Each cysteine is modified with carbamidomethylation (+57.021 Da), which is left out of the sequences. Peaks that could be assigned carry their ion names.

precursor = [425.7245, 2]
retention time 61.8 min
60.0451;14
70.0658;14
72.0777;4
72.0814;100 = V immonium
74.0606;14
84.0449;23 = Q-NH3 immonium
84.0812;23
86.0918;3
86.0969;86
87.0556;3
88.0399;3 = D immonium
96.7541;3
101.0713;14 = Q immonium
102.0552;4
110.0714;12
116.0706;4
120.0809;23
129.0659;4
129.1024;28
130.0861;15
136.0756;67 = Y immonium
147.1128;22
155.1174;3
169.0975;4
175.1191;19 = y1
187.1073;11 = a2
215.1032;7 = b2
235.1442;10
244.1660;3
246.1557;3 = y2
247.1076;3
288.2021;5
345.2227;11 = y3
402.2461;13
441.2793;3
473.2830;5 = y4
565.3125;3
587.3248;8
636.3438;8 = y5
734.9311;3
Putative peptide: VDYQVAR
Match confidence: very strong
Runners-up: nothing close
Modifications: none
Formula: C37H59N11O12
Share of listed intensity explained: 45%

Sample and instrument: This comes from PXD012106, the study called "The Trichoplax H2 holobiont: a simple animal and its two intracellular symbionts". Derived from Trichoplax sp. H2. Recorded for this sample: material: whole animals. Proteins were cut into peptides with trypsin. Run on Q Exactive, fragmented with HCD.